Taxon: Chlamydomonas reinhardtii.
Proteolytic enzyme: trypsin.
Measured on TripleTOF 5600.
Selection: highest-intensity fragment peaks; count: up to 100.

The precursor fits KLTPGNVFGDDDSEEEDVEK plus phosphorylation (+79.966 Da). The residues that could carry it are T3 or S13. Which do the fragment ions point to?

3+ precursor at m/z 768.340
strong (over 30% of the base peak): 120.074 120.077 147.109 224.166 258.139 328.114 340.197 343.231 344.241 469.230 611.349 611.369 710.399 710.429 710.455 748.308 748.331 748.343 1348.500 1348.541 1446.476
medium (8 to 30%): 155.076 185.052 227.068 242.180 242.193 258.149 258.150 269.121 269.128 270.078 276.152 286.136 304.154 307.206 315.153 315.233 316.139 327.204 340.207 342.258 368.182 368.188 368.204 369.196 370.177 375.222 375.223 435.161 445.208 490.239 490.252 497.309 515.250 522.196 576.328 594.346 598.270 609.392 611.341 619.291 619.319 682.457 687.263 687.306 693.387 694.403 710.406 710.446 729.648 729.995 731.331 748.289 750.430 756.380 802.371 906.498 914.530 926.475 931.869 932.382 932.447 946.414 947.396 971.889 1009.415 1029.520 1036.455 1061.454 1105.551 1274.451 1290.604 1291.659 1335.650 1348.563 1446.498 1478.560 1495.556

What is seen for b3 at 343.231, b6 at 611.349 and b7 at 710.429 fits S13 and does not fit T3. Localized to S13: KLTPGNVFGDDDS(+79.97)EEEDVEK.

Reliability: firm, 99%
Annotation:
y2-H2O: 258.149
y2: 276.152
a3: 315.233
b3: 343.231
y3: 375.223
y4: 490.252
b5: 497.309
b6: 611.349
y5: 619.291
b7-NH3: 693.387
b7: 710.429
y13-H3PO4++: 748.289
y6: 748.331
y17-H3PO4++: 931.869
y8-H3PO4: 946.414
b10: 1029.520
y10: 1274.451
y12-H3PO4: 1348.500
y12: 1446.476
y13-H3PO4: 1495.556